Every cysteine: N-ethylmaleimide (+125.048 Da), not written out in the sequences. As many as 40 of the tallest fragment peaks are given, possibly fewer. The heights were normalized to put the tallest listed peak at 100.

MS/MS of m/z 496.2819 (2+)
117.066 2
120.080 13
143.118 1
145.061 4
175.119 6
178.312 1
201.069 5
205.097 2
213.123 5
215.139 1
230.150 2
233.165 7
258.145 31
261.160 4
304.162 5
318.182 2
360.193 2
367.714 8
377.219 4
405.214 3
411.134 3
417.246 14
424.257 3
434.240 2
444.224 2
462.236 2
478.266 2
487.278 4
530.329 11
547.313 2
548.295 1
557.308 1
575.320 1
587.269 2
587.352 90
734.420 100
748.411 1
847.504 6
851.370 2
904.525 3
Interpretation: SGLFGLLER (99%)
Modifications: none | Formula: C45H74N12O13 | Mass error: -0.6 ppm | Matched intensity: 92% | Cleavages seen: 8 of 8 | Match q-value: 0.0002 | Neutral mass: 990.549 Da | Order taken from the database: none
Identified fragments: y1 at 175.119, y2 at 304.162, y3 at 417.246, y4 at 530.329, y5 at 587.352, y6 at 734.420, y6 2+ at 367.714, y7 at 847.504, y7 2+ at 424.257, y8 at 904.525, b2 at 145.061, b3 at 258.145, b4 at 405.214, b5 at 462.236, b6 at 575.320, b5-H2O at 444.224, b6-H2O at 557.308, a2 at 117.066, a3 at 230.150, a4 at 377.219, a5 at 434.240, parent-H2O 2+ at 487.278, int. FG at 205.097, int. LF-CO at 233.165, int. LF at 261.160, int. GLF at 318.182, imm(F) at 120.080

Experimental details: The study's record names Yarrowia lipolytica and Rhodotorula toruloides. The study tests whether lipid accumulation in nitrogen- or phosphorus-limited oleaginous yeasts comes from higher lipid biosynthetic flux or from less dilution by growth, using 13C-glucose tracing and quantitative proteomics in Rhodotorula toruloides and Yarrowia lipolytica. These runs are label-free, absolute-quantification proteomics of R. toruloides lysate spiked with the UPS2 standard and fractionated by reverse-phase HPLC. Sample details: strain: IFO0880; material: cells; method: label-free data-dependent acquisition, Orbitrap Fusion Lumos. Proteolysis was carried out with trypsin. Tandem mass spectra were obtained by HCD.